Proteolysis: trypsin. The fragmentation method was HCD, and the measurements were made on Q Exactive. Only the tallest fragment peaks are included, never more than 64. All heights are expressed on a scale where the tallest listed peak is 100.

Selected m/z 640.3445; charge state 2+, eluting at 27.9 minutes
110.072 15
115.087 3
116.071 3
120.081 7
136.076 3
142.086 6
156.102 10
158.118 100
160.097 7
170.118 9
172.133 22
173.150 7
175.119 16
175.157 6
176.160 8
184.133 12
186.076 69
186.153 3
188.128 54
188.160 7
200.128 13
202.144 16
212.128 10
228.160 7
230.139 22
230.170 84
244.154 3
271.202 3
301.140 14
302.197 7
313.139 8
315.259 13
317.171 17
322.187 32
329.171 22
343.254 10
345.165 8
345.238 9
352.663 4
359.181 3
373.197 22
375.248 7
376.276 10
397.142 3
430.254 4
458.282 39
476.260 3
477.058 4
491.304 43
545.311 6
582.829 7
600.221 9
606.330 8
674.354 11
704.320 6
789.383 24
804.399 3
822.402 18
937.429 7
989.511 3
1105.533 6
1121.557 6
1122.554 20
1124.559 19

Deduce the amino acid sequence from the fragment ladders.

The uncharged mass of the precursor at m/z 640.3445 (2+) is 1278.674 Da.

y series read C-terminus first; origin at water plus a proton (19.018):
y1 376.276: +357.258 = K(+229.16)
y2 491.304: +115.028 = D
y3 606.330: +115.026 = D
y5 822.402: +216.072 = possibly D + T, or E + S (order not shown)
y6 937.429: +115.027 = D
How far from the last y ion to MH+? 342.25 = L/I with the terminal +229.16

b ladder, starting at 1.007 for a proton, read from the N-terminus:
b1 343.254: +342.247 = L/I with the terminal +229.16
b2 458.282: +115.028 = D
b4 674.354: +216.072 = possibly D + T, or E + S (order not shown)
b5 789.383: +115.029 = D
MH+ - H2O - last b ion: 472.29 = possibly D + K(+229.16) (order not shown)

Sequence with mass gaps: [TMT6plex]-LD[gap 216.072]DDK[TMT6plex]. L stands for leucine or isoleucine, which have the same mass.

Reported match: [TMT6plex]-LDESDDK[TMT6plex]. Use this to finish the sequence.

- ES: calculated 216.075, observed 216.072
The whole peptide comes to 1278.671 Da, against 1278.674 measured.

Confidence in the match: 0.95
Fragment ions: 376.276 [y1], 491.304 [y2], 606.330 [y3], 822.402 [y5], 937.429 [y6], 343.254 [b1], 458.282 [b2], 674.354 [b4], 789.383 [b5], 804.399 [y5-18], 315.259 [a1], 230.170 [intact tag]